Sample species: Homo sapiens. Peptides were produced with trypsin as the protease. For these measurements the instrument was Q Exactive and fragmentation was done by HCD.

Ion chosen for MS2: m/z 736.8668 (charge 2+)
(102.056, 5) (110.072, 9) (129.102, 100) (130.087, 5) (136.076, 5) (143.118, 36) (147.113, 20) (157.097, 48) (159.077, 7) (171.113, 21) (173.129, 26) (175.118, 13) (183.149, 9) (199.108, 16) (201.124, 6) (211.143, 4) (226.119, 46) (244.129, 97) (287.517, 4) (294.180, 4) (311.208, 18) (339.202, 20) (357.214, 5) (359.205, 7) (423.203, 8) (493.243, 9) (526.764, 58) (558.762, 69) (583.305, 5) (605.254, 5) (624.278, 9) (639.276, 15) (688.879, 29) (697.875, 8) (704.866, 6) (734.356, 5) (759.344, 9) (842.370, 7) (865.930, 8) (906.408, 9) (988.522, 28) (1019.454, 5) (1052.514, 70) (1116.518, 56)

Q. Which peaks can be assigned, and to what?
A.
147.113	y1
493.243	y4
759.344	y6
1116.518	y9
558.762	y9++
157.097	b2
244.129	b3
357.214	b4
130.087	y1-NH3
605.254	y5-NH3
1052.514	y9-CH4SO
526.764	y9-CH4SO++
226.119	b3-H2O
339.202	b4-H2O
129.102	a2
704.866	p-CH4SO++
173.129	int. SI-CO
183.149	int. IP-CO
201.124	int. SI
211.143	int. IP
624.278	int. PLM(+15.99)HE
102.056	immonium E
110.072	immonium H

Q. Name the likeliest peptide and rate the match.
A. GVSIPLM(+15.99)HEAM(+15.99)QK
Confidence: near certain, 99%

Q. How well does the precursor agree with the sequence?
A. Taking 736.8654 as the calculated m/z, the error equals +1.8 ppm.

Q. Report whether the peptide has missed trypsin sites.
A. None.